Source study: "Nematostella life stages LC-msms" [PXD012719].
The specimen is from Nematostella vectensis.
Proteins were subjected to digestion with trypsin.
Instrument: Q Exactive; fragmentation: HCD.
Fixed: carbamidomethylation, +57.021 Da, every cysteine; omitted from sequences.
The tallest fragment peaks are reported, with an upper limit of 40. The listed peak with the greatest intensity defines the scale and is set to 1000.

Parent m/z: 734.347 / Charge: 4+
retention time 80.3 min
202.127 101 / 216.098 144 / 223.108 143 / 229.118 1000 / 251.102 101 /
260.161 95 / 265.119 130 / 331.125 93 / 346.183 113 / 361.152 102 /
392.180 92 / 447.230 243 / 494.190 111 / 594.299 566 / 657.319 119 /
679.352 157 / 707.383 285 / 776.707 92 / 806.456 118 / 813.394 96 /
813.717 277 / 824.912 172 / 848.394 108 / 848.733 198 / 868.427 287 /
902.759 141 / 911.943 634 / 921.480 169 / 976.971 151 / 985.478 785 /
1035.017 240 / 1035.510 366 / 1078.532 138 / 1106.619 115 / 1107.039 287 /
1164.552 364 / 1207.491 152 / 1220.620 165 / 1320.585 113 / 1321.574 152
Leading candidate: VEYSQDGSVFSSYQHNGKDVIFTGNR, firm, 99%
Modified residues: none
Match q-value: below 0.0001
From protein: F5/8 type C domain-containing protein (NEMVEDRAFT_v1g129973, A7SSH2)
Order not fixed by the main ion series: V1-E2, S4-Q5, Y13-Q14, H15-K18, G24-R26
Ion assignments:
346.183	y3
447.230	y4
594.299	y5
707.383	y6
806.456	y7
921.480	y8
679.352	y12^2+
824.912	y14^2+
868.427	y15^2+
911.943	y16^2+
985.478	y17^2+
657.319	y17^3+
1035.017	y18^2+
1078.532	y19^2+
1107.039	y20^2+
1164.552	y21^2+
776.707	y21^3+
848.394	y23^3+
902.759	y24^3+
229.118	b2
392.180	b3
976.971	y17-17^2+
216.098	internal-SQ
223.108	internal-YS-28
251.102	internal-YS
331.125	internal-SQD
494.190	internal-YSQD
848.733	y23^3+ iso1
1035.510	y18^2+ iso1